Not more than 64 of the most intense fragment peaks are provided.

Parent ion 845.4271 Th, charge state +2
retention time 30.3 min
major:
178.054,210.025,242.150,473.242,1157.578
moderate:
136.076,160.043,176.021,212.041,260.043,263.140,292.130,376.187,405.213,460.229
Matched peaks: 376.19 (y3 +PPY) | 473.24 (y4 +P) | 1157.58 (y10) | 242.15 (b3 +AAV) | 405.21 (b4 +Y) | 460.23 (int PQPH) | 136.08 (immonium Y)
Ranked matches:
#1 AAVYQPQPHPQPPPY 0.90
Calculated mass: 1688.8311 Da | Precursor mass error: +5.1 ppm | Share of listed intensity explained: 41% | Bond coverage: 5 of 14 | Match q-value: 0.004 | Protein: Fibronectin (FN1, P02751) | Location: 291-305 | Measured neutral mass: 1688.840 Da | Peptide ends: one end was not made by the enzyme | Residues whose order the peaks leave open: A1-V3, P6-Q11, P13-Y15

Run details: Sample: Homo sapiens. The protein sample was treated with trypsin for digestion. Fragmentation technique: HCD.